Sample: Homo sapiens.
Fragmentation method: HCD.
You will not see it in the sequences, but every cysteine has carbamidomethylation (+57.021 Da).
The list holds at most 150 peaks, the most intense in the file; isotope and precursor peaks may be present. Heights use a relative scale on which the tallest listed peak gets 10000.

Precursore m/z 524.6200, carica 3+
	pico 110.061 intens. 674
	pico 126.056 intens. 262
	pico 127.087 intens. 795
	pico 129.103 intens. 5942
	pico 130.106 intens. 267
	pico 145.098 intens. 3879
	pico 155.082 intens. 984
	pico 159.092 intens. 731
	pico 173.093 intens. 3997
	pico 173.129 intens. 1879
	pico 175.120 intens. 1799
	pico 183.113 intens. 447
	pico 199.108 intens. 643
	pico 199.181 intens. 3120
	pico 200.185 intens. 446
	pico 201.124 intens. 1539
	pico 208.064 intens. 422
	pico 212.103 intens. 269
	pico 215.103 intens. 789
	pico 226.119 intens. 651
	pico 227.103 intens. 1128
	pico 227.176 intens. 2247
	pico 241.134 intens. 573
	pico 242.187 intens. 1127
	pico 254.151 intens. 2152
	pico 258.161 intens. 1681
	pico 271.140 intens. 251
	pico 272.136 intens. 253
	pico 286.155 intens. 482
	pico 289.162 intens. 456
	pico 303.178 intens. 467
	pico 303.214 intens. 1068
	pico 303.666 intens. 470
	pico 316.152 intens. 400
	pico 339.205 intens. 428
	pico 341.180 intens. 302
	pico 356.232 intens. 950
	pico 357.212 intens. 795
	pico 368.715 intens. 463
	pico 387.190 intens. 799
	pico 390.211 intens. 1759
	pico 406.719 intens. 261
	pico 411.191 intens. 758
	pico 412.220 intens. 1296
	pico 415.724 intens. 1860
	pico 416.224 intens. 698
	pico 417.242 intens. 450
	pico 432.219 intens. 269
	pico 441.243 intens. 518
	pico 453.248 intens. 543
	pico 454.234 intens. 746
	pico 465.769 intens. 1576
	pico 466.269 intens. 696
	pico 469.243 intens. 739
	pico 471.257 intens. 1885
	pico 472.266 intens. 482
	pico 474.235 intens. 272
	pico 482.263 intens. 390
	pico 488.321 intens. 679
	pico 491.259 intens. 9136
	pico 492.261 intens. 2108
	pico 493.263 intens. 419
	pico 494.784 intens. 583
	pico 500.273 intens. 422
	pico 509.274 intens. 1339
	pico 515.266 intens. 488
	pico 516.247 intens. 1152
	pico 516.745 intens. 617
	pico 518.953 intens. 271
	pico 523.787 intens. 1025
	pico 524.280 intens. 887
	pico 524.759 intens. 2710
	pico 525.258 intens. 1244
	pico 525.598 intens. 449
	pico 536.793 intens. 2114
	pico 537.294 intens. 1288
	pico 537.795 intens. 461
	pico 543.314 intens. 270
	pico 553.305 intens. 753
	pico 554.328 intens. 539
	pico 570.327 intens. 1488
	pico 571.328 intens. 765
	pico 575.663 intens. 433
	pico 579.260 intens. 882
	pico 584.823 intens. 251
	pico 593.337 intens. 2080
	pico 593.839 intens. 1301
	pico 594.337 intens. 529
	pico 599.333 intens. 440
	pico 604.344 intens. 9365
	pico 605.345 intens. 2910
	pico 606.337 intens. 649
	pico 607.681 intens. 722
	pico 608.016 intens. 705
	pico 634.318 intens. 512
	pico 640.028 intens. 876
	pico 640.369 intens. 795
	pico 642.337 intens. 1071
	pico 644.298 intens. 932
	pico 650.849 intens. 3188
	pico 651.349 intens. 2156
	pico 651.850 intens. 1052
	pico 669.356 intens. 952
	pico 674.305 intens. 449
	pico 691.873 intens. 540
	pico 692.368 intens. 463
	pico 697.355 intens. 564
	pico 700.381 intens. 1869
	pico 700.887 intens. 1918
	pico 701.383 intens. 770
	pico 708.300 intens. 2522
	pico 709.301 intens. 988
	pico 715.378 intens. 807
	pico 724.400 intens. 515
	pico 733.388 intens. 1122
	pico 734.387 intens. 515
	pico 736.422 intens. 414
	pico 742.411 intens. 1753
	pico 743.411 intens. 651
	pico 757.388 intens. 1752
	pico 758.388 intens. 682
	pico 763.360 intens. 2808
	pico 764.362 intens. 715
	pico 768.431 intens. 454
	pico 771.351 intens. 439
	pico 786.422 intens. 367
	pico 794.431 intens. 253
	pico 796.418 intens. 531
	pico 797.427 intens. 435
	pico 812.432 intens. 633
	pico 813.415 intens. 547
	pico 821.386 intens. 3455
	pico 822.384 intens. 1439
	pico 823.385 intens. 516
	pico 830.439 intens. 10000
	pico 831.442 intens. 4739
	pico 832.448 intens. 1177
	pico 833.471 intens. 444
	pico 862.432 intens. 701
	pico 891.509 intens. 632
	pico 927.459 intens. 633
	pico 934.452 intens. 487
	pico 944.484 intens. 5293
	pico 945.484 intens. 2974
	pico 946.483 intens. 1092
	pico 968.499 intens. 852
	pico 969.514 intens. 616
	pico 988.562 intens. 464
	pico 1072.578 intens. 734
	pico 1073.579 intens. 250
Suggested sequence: ATVDIKNPEITTNR
Estimated confidence: almost certain, 99%
Formula: C66H114N20O24
Monoisotopic mass: 1570.8315 Da
Precursor error: +4.2 ppm
Matched intensity: 60%
Backbone bonds with an ion: 12 of 13
Source protein: Actin nucleation-promoting factor WASL (WASL, O00401)
Protein's organism: Homo sapiens
Measured neutral mass: 1570.838 Da
Residues the ladder does not order: A1-T2
Peak identities: 145.098 is a2; 155.082 is b2-H2O; 173.093 is b2; 173.129 is internal-TV-CO; 175.120 is y1; 183.113 is internal-TV-H2O; 199.108 is internal-PE-CO; 201.124 is internal-TV; 212.103 is internal-NP; 215.103 is internal-VD; 227.103 is internal-PE; 242.187 is internal-IK; 254.151 is b3-H2O; 272.136 is y2-NH3; 289.162 is y2; 316.152 is internal-TVD; 356.232 is internal-IKN; 357.212 is internal-DIK; 387.190 is b4; 390.211 is y3; 406.719 is y7-H2O++; 415.724 is y7++; 416.224 is y7++ isotope; 454.234 is internal-NPEI; 469.243 is internal-KNPE; 471.257 is internal-DIKN; 474.235 is y4-NH3; 482.263 is b5-H2O; 491.259 is y4; 492.261 is y4 isotope; 493.263 is y4 2nd isotope; 500.273 is b5; 536.793 is y9++; 537.294 is y9++ isotope; 537.795 is y9++ 2nd isotope; 584.823 is y10-NH3++; 593.337 is y10++; 593.839 is y10++ isotope; 594.337 is y10++ 2nd isotope; 604.344 is y5; 605.345 is y5 isotope; 650.849 is y11++; 651.349 is y11++ isotope; 651.850 is y11++ 2nd isotope; 691.873 is y12-NH3++; 692.368 is y12-NH3++ isotope; 700.381 is y12++; 700.887 is y12++ isotope; 701.383 is y12++ 2nd isotope; 715.378 is y6-H2O; 724.400 is b7-H2O; 733.388 is y6; 734.387 is y6 isotope; 742.411 is b7; 743.411 is b7 isotope; 786.422 is p++; 812.432 is y7-H2O; 813.415 is y7-NH3; 830.439 is y7; 831.442 is y7 isotope; 832.448 is y7 2nd isotope; 927.459 is y8-NH3; 944.484 is y8; 945.484 is y8 isotope; 946.483 is y8 2nd isotope; 968.499 is b9; 1072.578 is y9; 1073.579 is y9 isotope